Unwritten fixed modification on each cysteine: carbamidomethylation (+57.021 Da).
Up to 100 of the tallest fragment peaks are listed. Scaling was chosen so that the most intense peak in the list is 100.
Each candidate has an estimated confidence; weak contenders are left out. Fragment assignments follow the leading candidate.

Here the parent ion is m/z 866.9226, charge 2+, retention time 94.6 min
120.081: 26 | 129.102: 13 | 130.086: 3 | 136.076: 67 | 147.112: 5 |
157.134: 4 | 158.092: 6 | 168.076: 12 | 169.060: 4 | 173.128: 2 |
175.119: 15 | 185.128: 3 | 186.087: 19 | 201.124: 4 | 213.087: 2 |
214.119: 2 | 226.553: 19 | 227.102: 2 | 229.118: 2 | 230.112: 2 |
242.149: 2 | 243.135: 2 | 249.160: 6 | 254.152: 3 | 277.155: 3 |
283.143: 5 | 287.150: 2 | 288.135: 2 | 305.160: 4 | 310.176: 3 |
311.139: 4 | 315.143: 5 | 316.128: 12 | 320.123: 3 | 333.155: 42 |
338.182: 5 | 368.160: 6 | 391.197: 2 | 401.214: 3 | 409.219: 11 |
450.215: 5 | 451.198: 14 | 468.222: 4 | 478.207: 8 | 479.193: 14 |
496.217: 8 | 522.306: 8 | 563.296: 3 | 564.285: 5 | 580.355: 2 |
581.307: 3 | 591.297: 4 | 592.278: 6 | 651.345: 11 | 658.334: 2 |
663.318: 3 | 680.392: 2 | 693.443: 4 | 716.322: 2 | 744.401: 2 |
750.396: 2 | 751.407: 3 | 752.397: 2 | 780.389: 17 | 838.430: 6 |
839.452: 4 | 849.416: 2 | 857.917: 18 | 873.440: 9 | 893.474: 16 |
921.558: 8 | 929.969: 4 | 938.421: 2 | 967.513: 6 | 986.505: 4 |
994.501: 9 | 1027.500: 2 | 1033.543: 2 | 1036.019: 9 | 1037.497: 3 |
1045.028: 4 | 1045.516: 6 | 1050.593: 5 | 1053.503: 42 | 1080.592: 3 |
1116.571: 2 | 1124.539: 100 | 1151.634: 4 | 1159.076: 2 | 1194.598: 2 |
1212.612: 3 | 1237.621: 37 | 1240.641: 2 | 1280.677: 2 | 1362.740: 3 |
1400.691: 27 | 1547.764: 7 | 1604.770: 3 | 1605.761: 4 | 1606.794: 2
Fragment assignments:
175.119  y1 +R
338.182  y2 +Y
409.219  y3 +A
522.306  y4 +I
651.345  y5 +E
780.389  y6 +E
893.474  y7 +I
1053.503  y8 +C
1124.539  y9 +A
1237.621  y10 +I
1400.691  y11 +Y
1547.764  y12 +F
1604.770  y13 +G
186.087  b2 +QG
333.155  b3 +F
496.217  b4 +Y
168.076  b2-H2O
169.060  b2-NH3
315.143  b3-H2O
316.128  b3-NH3
478.207  b4-H2O
479.193  b4-NH3
591.297  b5-H2O
592.278  b5-NH3
663.318  b6-NH3
158.092  a2
305.160  a3
468.222  a4
857.917  prec-H2O++
157.134  internal-IA-CO
185.128  internal-IA
243.135  internal-IE
249.160  internal-YI-CO
277.155  internal-YI
283.143  internal-FY-CO
311.139  internal-FY
368.160  internal-GFY
120.081  immonium F
136.076  immonium Y
1605.761  y13 iso1
Ranked matches: {"QGFYIACIEEIAYR": "75%", "QGFYIACLEEIAYR": "25%"}
Mass alone cannot separate the I and L versions.

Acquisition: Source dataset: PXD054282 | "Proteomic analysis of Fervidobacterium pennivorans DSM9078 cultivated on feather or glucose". The sample was sourced from Fervidobacterium pennivorans DSM 9078. Conditions of this sample: strain: DSM 9078; genome: CP003260. The digestion used trypsin. Instrument | Orbitrap Exploris 480.